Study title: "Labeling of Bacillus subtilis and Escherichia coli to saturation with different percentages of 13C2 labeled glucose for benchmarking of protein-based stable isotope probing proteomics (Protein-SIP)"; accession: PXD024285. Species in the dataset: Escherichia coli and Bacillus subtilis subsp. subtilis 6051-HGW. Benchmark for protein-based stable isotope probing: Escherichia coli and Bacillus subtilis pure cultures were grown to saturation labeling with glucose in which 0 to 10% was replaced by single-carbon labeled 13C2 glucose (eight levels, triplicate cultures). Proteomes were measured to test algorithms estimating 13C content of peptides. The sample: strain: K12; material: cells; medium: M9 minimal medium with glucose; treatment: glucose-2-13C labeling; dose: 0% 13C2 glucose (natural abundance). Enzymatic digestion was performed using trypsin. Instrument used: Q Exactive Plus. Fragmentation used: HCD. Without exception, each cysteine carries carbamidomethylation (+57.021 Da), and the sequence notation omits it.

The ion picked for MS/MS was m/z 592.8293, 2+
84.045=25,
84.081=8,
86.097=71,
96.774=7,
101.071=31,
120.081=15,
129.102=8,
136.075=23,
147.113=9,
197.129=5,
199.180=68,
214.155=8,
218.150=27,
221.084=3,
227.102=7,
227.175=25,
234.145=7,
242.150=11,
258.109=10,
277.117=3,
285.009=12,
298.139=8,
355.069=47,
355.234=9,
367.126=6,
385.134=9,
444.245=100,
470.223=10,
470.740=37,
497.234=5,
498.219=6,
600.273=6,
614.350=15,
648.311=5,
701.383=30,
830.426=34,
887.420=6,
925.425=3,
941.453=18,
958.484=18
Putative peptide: LLQESGIPEAK
Certainty: 0.99
Modifications: none | Formula: C52H89N13O18 | Calculated monoisotopic mass: 1183.6449 Da | Share of listed intensity explained: 76% | Bonds covered: 7 of 10 | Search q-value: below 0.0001 | Protein match: Malate:quinone oxidoreductase (mqo, Q8XE45) | Species: Escherichia coli | Measured neutral mass: 1183.644 Da | Order not fixed by the main ion series: G6-I7, P8-E9
Assignments: y1 at 147.11; y2 at 218.15; y4 at 444.25; y6 at 614.35; y7 at 701.38; y8 at 830.43; y9 at 958.48; b2 at 227.18; b3 at 355.23; y1-H2O at 129.10; y9-NH3 at 941.45; y9-H2O 2+ at 470.74; a2 at 199.18; internal LQ-CO at 214.16; internal PE at 227.10; internal LQ at 242.15; internal QE at 258.11; internal PEA at 298.14; immonium E-H2O at 84.05; immonium K-NH3 at 84.08; immonium L/I at 86.10; immonium Q at 101.07